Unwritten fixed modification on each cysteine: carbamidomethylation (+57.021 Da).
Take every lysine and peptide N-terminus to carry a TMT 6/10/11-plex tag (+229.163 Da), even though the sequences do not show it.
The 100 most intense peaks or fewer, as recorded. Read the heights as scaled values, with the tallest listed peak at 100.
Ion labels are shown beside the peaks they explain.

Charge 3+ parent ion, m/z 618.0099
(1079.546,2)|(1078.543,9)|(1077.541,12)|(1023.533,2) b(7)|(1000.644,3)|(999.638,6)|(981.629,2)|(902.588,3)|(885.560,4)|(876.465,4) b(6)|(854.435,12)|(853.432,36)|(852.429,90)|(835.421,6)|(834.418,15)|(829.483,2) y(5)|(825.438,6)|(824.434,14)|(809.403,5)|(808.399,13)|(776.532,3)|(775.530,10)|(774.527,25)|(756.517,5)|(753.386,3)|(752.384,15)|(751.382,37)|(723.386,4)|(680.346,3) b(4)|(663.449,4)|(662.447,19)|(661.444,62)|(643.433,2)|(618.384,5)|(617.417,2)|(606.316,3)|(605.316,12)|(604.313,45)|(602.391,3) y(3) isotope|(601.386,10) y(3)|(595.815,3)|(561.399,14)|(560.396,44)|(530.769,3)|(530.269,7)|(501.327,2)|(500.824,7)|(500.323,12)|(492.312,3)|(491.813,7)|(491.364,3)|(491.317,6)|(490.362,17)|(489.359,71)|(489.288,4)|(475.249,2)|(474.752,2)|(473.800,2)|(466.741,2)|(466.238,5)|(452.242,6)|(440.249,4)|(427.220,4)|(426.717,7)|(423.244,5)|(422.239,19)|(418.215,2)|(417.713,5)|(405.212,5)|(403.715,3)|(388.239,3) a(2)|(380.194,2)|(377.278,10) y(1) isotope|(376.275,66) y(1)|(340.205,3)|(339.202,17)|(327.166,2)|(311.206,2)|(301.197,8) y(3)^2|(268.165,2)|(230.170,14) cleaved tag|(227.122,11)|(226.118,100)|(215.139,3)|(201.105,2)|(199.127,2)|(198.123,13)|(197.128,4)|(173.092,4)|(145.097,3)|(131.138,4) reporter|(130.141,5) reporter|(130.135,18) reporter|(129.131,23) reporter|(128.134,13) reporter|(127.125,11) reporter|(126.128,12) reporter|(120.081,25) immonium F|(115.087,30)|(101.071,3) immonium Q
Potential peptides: {"EGYTPVFPMPQK": "very likely, 90%"}
Modified residues: only the fixed ones
Chemical formula: C81[13C]8H136N16[15N]2O22S
Calculated mass: 1851.0006 Da
Precursor error: +3.9 ppm
From protein: ABC transporter substrate-binding protein (E8L03_12700, A0ABX6NI48)
Measured neutral mass: 1851.008 Da
Residues the ladder does not order: E1-T4, P5-V6, P8-M9, P10-Q11
Likely co-fragmented peptide: GTTDFTPQLTALK, charge 3, m/z 617.69; its peaks: b(3) 489.288, y(2) 489.359, y(3) 560.396, b(4) 604.313, y(4) 661.444, b(5) 751.382, y(5) 774.527, b(6) 852.429, y(6) 902.588, y(7) 999.638, b(8) 1077.541

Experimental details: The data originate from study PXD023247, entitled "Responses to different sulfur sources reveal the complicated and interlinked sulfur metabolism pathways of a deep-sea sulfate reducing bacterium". The sample originates from Oceanidesulfovibrio marinus. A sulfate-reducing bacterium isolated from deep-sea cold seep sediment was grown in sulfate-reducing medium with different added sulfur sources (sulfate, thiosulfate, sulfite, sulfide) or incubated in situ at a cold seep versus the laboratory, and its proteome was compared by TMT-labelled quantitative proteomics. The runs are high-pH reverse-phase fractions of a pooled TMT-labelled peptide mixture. Recorded for this sample: run type: fraction series; strain: CS1; material: cells. Proteolysis: trypsin. Instrument: Q Exactive Plus; fragmentation: HCD.